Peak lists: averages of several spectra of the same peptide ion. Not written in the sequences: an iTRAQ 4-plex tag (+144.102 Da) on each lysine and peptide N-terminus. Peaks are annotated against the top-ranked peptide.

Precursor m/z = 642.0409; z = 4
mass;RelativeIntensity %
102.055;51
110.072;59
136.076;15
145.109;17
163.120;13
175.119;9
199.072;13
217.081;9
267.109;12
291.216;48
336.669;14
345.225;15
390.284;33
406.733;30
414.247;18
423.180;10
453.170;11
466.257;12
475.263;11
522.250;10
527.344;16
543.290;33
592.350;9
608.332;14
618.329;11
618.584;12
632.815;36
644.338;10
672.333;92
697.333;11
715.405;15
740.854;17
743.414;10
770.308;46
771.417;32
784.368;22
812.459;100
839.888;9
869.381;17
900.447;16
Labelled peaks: imm E (102.055), imm H (110.072), tag ion (145.109), int ES-H2O (199.072), int ES (217.081), int EH (267.109), y1 (291.216), b2 (345.225), y2 (390.284), y6^2 (406.733), b3-H3PO4 (414.247), int HPGM (423.180), int GEEH (453.170), y7^2 (475.263), int PGMHV (522.250), y3 (527.344), b4-H3PO4 (543.290), y10^2 (632.815), b5-H3PO4 (672.333), y11^2 (697.333), y5 (715.405), y12^2 (740.854), b5 (770.308), y13^2 (784.368), y6 (812.459), y14-H2O^2 (839.888), b6 (869.381), b7-H3PO4 (900.447)
What it could be:
1) SLS(ph)EEVESSEGEEHPGMHVK, probability 95%
PTMs: phosphorylation on S3
Theoretical neutral mass: 2564.1345 Da
Order not shown by the fragments: S1-L2, S3-E5, G11-E13, G16-M17

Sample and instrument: The analysed material came from Mus musculus. Dissociation method: HCD.